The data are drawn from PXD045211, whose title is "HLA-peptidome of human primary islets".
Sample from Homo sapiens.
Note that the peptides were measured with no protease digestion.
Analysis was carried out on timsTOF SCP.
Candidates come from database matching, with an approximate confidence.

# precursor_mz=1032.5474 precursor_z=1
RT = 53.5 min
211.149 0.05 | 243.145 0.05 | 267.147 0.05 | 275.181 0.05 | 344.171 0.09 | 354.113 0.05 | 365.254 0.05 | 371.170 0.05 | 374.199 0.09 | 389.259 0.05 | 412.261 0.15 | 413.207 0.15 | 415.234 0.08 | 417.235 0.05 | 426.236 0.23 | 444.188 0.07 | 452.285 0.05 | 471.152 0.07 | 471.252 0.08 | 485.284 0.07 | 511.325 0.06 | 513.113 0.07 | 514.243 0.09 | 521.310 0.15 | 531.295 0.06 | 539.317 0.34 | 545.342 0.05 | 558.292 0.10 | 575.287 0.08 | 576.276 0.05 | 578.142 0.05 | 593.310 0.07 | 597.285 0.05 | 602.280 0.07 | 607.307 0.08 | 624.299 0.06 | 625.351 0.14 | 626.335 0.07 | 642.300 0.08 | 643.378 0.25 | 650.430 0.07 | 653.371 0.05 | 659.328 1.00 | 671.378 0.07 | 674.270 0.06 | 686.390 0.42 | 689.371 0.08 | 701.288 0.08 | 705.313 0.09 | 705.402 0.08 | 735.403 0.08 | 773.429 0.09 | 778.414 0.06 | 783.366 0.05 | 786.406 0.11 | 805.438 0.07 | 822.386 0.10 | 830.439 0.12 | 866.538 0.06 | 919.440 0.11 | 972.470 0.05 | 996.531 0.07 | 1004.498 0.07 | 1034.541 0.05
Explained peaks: 211.149: b2, 374.199: b3, 413.207: int PSID, 471.252: b4, 558.292: b5, 643.378: a6, 653.371: b6-18, 659.328: y6, 671.378: b6, 786.406: b7, 822.386: y7, 919.440: y8
Interpretation: IPYPSIDEV
Probability: 90%
Chemical formula: C48H73N9O16
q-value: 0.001
Protein: Rap1 GTPase-activating protein 2 (RAP1GAP2, Q684P5)
Residues whose order the peaks leave open: E8-V9
Another precursor seems to contribute: PEAKIFSGPS, 1+, precursor 1032.54. Ions: 426.236: b4, 539.317: b5, 607.307: y6, 686.390: b6, 735.403: y7, 773.429: b7, 830.439: b8